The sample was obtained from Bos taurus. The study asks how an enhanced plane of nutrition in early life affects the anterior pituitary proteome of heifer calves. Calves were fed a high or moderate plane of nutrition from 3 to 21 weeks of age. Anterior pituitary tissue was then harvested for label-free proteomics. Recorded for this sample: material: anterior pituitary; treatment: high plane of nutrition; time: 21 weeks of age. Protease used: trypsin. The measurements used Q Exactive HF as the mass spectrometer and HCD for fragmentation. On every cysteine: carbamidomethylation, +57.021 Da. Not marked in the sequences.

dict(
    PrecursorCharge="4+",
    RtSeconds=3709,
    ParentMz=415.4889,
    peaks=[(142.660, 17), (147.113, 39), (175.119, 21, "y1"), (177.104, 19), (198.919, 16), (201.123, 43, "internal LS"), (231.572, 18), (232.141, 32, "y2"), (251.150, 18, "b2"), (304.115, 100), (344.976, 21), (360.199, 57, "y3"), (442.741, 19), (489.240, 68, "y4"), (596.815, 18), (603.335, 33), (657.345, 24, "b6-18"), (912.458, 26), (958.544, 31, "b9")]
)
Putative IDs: {"IHHLSSLLGVLEQGR": 0.90}
Modifications: none | Elemental formula: C73H123N23O21 | Precursor error: +0.1 ppm | Share of listed intensity explained: 47% | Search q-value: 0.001 | Neutral mass: 1657.926 Da